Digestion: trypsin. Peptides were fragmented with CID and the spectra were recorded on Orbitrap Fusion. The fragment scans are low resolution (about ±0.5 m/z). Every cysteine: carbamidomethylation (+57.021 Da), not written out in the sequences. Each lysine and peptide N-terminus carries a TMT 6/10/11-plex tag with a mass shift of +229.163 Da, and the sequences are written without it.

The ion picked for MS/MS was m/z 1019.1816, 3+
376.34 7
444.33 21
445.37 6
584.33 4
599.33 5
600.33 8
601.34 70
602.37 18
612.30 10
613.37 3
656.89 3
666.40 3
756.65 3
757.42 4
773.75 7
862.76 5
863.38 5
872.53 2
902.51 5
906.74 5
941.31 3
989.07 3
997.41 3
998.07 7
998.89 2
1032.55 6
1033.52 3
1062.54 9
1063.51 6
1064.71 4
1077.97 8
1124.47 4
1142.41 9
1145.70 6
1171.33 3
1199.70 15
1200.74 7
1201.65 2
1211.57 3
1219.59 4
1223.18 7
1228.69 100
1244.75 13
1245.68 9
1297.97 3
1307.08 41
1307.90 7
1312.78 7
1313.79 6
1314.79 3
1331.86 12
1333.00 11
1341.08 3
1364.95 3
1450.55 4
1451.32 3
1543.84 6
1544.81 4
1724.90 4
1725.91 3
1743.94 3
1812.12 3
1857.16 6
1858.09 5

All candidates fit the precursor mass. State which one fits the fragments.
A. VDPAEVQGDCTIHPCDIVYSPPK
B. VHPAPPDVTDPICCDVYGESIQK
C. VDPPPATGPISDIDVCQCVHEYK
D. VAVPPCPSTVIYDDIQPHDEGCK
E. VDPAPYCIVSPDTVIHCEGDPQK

Choice E (VDPAPYCIVSPDTVIHCEGDPQK). The b and y ion matches total 8 for A, 5 for B, 8 for C, 8 for D and 29 for E.

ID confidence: 0.99
Fragment matches: y1 at 376.34, b2 at 444.33, b2 M+1 at 445.37, y3 at 601.34, y3 M+1 at 602.37, b4 at 612.30, b4 M+1 at 613.37, y9²⁺ at 656.89, y6 at 902.51, y14²⁺ at 906.74, b7 at 1032.55, b7 M+1 at 1033.52, y7 at 1062.54, y7 M+1 at 1063.51, b18²⁺ at 1142.41, b8 at 1145.70, y8 at 1199.70, y8 M+1 at 1200.74, b9 at 1244.75, b9 M+1 at 1245.68, y21²⁺ at 1307.08, y9 at 1312.78, b10 at 1331.86, b10 M+1 at 1333.00, b12 at 1543.84, b12 M+1 at 1544.81, y13 at 1724.90, y13 M+1 at 1725.91, b14 at 1743.94, y14 at 1812.12, b15 at 1857.16, b15 M+1 at 1858.09